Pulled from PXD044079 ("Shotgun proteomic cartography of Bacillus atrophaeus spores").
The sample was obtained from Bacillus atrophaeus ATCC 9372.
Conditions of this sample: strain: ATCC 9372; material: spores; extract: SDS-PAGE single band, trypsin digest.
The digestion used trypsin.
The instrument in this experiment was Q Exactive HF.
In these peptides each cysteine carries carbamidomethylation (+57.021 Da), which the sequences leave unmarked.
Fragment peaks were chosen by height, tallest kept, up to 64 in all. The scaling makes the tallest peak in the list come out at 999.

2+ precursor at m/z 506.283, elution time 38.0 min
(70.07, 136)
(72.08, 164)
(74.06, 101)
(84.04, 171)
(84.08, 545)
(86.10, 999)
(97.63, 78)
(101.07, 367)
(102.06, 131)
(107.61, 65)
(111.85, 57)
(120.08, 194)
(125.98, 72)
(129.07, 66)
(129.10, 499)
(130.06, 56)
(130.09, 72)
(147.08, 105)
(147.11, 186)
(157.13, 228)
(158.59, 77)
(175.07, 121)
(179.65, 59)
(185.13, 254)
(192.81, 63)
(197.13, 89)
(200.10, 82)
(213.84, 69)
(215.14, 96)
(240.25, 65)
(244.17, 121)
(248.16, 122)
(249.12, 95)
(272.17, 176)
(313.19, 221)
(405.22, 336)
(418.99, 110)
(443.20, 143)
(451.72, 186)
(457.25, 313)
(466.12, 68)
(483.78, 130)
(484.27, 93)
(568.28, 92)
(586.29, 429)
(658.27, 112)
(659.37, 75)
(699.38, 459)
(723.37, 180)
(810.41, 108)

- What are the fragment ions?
  70.07 -> imm(P) | 84.04 -> imm(E-H2O) | 86.10 -> imm(L/I) | 101.07 -> imm(Q) | 102.06 -> imm(E) | 157.13 -> a2 | 185.13 -> b2 | 200.10 -> int(AQ) | 272.17 -> y2 | 313.19 -> b3 | 405.22 -> y7-H2O²⁺ | 457.25 -> y4 | 568.28 -> y5-H2O | 586.29 -> y5 | 699.38 -> y6 | 723.37 -> b7-NH3 | 810.41 -> y7-NH3

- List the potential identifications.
  LAQLEGQPR - 0.99

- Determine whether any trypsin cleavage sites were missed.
  There are none.

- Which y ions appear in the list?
  y2, y4, y5 and y6.